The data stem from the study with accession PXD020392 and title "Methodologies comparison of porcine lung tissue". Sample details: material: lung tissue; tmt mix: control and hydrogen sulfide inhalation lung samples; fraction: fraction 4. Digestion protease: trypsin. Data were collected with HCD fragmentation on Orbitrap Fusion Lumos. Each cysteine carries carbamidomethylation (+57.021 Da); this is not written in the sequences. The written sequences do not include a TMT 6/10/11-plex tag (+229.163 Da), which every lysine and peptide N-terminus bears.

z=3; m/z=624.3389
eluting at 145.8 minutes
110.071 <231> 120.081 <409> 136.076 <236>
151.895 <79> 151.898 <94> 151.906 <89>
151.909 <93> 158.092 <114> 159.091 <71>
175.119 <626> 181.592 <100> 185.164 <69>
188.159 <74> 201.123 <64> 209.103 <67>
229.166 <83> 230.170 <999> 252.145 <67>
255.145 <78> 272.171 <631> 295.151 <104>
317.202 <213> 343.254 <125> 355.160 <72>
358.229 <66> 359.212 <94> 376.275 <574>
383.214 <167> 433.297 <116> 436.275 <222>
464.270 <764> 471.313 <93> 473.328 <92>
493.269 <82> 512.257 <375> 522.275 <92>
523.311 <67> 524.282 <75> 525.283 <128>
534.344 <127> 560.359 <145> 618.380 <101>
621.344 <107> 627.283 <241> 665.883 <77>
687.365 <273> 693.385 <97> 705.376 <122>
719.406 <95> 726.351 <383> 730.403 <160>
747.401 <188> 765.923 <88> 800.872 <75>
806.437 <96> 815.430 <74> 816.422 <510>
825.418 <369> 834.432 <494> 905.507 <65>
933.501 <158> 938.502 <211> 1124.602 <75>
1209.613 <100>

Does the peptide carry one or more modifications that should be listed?
Modifications to report: none.

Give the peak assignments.
175.119 y1; 383.214 y3; 512.257 y4; 627.283 y5; 726.351 y6; 825.418 y7; 938.502 y8; 1124.602 y10; 317.202 b1; 464.270 b2; 747.401 b4; 834.432 b5; 933.501 b6; 158.092 y1-NH3; 295.151 y2-NH3; 816.422 b5-H2O; 436.275 a2; 719.406 a4; 806.437 a5; 905.507 a6; 209.103 internal AH; 110.071 imm(H); 120.081 imm(F); 159.091 imm(W); 230.170 intact tag

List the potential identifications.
{"SFPWSVLVVDEAHR": "99%"}

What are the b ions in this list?
b1, b2, b4, b5 and b6.